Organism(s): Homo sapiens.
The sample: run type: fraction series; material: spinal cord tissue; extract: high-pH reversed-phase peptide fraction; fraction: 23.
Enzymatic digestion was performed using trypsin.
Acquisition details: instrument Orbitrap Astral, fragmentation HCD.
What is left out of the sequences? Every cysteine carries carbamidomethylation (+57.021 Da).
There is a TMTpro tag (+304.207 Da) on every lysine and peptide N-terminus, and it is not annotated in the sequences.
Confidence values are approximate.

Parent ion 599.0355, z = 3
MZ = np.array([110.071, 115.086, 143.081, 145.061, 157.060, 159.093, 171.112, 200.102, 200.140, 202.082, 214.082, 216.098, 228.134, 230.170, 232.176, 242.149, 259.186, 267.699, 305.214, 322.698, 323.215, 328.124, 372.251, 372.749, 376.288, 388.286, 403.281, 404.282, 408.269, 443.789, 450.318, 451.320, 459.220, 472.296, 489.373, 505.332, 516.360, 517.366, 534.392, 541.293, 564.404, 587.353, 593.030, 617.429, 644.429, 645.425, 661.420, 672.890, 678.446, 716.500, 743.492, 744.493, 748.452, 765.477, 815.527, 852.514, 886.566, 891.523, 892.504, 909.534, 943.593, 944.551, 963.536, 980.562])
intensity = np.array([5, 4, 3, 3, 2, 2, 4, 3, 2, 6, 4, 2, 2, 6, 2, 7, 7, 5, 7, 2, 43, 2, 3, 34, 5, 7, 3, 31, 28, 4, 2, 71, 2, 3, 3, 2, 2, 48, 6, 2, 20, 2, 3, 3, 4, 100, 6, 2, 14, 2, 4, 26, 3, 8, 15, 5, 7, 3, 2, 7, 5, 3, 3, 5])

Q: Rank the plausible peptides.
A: VIQVAAGSSNLK
Match confidence: almost certain, 99%

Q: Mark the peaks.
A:
* 451.320 = y1
* 564.404 = y2
* 678.446 = y3
* 765.477 = y4
* 852.514 = y5
* 909.534 = y6
* 980.562 = y7
* 404.282 = b1
* 517.366 = b2
* 645.425 = b3
* 744.493 = b4
* 815.527 = b5
* 886.566 = b6
* 943.593 = b7
* 661.420 = y3-NH3
* 748.452 = y4-NH3
* 891.523 = y6-H2O
* 892.504 = y6-NH3
* 963.536 = y7-NH3
* 376.288 = a1
* 489.373 = a2
* 617.429 = a3
* 716.500 = a4
* 593.030 = parent-H2O+++
* 115.086 = int(AA-CO)
* 143.081 = int(AA)
* 145.061 = int(GS)
* 171.112 = int(VA)
* 200.102 = int(AAG)
* 200.140 = int(QV-CO)
* 202.082 = int(SN)
* 216.098 = int(AGS)
* 228.134 = int(QV)
* 242.149 = int(IQ)
* 305.214 = intact tag

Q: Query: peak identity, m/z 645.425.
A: At m/z 645.425 the ion is b3, which denotes the first 3 residues (VIQ), charge 1+.